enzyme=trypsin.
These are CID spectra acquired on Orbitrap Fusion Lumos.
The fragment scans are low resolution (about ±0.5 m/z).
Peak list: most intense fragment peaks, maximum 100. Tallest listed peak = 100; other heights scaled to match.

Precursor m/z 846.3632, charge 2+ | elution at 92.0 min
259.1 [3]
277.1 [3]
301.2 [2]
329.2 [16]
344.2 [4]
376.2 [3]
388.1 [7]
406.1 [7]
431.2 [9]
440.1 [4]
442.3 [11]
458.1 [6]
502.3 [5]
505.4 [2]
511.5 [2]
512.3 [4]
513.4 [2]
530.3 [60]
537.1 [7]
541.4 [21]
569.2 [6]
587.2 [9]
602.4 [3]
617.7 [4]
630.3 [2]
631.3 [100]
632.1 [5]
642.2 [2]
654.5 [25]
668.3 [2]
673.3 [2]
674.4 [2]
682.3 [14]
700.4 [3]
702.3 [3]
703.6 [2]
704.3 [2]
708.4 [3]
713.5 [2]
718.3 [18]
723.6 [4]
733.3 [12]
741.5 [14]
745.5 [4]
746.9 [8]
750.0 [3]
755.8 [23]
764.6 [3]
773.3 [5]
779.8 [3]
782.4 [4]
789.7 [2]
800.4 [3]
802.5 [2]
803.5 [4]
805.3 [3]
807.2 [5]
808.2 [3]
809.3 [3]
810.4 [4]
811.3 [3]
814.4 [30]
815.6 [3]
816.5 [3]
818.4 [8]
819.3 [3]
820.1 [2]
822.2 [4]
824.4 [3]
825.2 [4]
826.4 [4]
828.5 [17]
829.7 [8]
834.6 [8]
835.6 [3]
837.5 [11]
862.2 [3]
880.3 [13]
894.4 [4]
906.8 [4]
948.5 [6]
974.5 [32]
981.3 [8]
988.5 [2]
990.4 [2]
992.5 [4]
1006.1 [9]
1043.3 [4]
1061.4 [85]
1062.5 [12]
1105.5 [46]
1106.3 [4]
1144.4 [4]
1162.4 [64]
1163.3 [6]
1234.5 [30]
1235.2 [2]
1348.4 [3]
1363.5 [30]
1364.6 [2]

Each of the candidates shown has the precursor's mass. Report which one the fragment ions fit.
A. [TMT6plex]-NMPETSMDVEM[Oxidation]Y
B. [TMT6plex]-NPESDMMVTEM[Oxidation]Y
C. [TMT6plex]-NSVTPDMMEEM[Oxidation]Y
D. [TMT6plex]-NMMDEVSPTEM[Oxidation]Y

The answer is C, [TMT6plex]-NSVTPDMMEEM[Oxidation]Y. Matched b and y fragment ions: 8 for A, 7 for B, 15 for C and 6 for D.

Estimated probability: 99%
Annotation: y2 329.2; y3 458.1; y4 587.2; y5 718.3; y8 1061.4; y9 1162.4; y11 1348.4; b1 344.2; b2 431.2; b3 530.3; b4 631.3; b7 974.5; b8 1105.5; b9 1234.5; b10 1363.5; y3-H2O 440.1; y4-H2O 569.2; y8-H2O 1043.3; y9-H2O 1144.4; b3-H2O 512.3; a3 502.3; precursor-H2O++ 837.5; y8 13C 1062.5; b8 13C 1106.3; y9 13C 1163.3; b10 13C 1364.6